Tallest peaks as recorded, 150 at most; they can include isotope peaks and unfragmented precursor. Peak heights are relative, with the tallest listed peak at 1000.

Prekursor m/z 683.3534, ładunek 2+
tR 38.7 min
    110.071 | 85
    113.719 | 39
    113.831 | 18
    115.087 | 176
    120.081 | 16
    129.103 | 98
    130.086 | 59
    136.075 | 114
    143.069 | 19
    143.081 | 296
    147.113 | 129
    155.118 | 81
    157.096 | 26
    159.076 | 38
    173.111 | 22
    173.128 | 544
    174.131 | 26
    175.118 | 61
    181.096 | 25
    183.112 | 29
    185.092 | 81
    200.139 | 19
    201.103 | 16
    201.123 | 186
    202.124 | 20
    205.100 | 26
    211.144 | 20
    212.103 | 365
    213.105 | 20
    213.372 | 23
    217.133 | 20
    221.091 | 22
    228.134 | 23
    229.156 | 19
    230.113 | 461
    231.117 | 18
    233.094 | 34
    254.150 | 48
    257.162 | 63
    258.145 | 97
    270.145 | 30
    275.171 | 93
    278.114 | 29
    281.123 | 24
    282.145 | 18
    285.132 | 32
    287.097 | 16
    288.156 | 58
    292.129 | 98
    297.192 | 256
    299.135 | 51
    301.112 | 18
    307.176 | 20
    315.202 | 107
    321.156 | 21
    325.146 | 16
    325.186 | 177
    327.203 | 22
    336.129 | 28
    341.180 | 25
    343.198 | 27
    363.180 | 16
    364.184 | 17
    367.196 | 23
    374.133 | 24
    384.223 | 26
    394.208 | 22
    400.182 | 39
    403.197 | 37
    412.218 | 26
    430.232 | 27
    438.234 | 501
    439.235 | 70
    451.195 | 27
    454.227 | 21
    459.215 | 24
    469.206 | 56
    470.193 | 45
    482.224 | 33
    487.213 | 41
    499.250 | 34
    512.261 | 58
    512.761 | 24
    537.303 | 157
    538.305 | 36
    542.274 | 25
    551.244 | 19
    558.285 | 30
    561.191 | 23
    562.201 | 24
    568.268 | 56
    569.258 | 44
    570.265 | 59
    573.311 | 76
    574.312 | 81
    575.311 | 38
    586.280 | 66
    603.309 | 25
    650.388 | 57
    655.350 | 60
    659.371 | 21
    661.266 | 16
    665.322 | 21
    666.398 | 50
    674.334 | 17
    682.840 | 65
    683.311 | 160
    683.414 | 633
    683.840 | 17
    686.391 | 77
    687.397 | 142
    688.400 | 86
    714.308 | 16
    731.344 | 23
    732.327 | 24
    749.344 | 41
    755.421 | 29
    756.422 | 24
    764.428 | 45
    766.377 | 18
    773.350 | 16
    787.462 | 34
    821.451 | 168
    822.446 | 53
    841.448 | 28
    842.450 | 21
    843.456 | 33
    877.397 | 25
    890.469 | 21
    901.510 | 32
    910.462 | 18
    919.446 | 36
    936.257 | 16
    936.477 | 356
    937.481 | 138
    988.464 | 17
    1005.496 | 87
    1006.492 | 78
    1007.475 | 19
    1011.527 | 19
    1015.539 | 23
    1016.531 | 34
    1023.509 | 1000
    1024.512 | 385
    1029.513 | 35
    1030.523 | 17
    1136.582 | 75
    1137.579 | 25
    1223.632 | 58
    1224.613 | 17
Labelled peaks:
mz,ion
115.087,a2
129.103,y1-H2O
130.086,y1-NH3
136.075,Y immonium
143.081,b2
147.113,y1
159.076,AS internal
173.128,SI-CO internal
174.131,SI-CO internal isotope
183.112,SI-H2O internal
200.139,NL-CO internal
201.123,SI internal
202.124,SI internal isotope
212.103,b3-H2O
213.105,b3-H2O isotope
228.134,NL internal
230.113,b3
231.117,b3 isotope
257.162,y2-H2O
258.145,y2-NH3
270.145,SIS-H2O internal
275.171,y2
287.097,N[+0.9840]GN internal
288.156,SIS internal
292.129,YQ internal
315.202,a4
325.186,b4-H2O
327.203,NLV internal
343.198,b4
374.133,SN[+0.9840]GN internal
384.223,GNLV internal
400.182,N[+0.9840]GNL internal
412.218,b5-H2O
430.232,b5
438.234,y3
439.235,y3 isotope
512.261,y9++
512.761,y9++ isotope
537.303,y4
538.305,y4 isotope
603.309,y11-H2O++
650.388,y5
764.428,y6
821.451,y7
822.446,y7 isotope
910.462,b10-H2O
919.446,y8-NH3
936.477,y8
937.481,y8 isotope
1005.496,y9-H2O
1006.492,y9-H2O isotope
1023.509,y9
1024.512,y9 isotope
1223.632,y11
Proposed peptide: AASISN[+0.9840]GNLVYQK
Probability: 99%
Close rivals: none in contention
Mods: deamidation on N6; Molecular formula: C59H96N16O21; Monoisotopic mass: 1364.6936 Da; Share of listed intensity explained: 62%; Precursor neutral mass: 1364.692 Da; Stretches of unproven order: none

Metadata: Sample origin: Maribacter sp. MAR_2009_72. Sample details: strain: MAR_2009_72 (DSM 29384); material: cells; medium: HaHa_100V with 0.3 g/L casamino acids; treatment: galactose; dose: 2 g/L; time: harvest at OD600 0.25. Protein digestion was performed with trypsin. Precursors were fragmented using HCD; instrument: Q Exactive HF.